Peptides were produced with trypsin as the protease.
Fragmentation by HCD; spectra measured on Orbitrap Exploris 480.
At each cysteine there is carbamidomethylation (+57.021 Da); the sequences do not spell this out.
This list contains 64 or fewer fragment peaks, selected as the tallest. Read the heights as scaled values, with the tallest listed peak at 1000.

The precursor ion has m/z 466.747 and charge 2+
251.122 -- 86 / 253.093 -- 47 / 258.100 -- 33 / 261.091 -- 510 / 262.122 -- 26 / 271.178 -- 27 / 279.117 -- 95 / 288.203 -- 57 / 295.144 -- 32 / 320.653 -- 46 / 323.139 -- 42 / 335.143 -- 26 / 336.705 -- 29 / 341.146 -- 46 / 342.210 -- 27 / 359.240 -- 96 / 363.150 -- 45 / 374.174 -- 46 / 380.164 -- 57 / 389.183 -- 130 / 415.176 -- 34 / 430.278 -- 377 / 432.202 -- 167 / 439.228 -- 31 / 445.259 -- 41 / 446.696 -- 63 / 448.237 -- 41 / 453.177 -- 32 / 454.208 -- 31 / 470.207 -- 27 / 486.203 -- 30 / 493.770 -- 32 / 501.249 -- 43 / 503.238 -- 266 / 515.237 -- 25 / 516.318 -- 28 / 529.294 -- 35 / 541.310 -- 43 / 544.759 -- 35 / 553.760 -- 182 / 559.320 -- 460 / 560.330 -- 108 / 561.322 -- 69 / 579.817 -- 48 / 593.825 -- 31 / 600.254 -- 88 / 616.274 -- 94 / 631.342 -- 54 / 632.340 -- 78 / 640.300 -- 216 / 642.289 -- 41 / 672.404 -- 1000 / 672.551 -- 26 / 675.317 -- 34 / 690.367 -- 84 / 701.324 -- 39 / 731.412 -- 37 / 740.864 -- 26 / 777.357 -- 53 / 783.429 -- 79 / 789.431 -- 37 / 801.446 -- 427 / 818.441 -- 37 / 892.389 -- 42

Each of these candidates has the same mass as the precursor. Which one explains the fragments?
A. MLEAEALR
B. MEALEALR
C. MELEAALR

C, sequence MELEAALR.

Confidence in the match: secure, 99%
Identified fragments: {"672.404": "y6", "261.091": "b2", "559.320": "y5", "801.446": "y7", "430.278": "y4", "359.240": "y3", "783.429": "y7-H2O", "288.203": "y2", "374.174": "b3", "541.310": "y5-H2O", "336.705": "y6 2+", "271.178": "y2-NH3", "342.210": "y3-NH3"}